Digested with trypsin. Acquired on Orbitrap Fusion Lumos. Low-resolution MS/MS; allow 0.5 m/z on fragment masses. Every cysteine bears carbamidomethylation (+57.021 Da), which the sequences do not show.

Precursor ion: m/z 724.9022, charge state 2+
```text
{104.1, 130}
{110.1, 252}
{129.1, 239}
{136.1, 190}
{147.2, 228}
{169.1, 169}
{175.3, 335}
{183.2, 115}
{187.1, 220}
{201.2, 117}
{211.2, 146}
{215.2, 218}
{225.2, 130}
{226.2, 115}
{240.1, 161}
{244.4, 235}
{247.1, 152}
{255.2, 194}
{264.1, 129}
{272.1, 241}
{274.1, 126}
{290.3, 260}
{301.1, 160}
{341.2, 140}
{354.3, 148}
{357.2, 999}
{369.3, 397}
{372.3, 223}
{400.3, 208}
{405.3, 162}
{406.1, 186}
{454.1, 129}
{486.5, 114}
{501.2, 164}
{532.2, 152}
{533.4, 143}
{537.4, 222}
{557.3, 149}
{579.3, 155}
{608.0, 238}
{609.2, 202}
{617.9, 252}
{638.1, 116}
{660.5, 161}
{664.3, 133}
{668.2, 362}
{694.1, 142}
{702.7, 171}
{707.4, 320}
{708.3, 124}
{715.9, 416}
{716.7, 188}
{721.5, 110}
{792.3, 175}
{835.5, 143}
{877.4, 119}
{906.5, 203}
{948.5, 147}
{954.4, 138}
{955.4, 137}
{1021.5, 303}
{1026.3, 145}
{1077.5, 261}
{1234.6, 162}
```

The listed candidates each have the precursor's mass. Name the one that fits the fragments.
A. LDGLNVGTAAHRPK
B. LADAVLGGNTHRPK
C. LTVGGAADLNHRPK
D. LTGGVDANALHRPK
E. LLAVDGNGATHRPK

D, i.e. LTGGVDANALHRPK.

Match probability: 0.99
Marked peaks: 110.1 is immonium H; 129.1 is y1-H2O; 147.2 is y1; 187.1 is a2; 215.2 is b2; 244.4 is y2 or a3; 272.1 is b3; 301.1 is a4; 400.3 is y3; 537.4 is y4; 617.9 is y12++; 668.2 is y13++; 715.9 is prec-H2O++; 721.5 is y6; 835.5 is y7; 906.5 is y8; 1021.5 is y9; 1234.6 is y12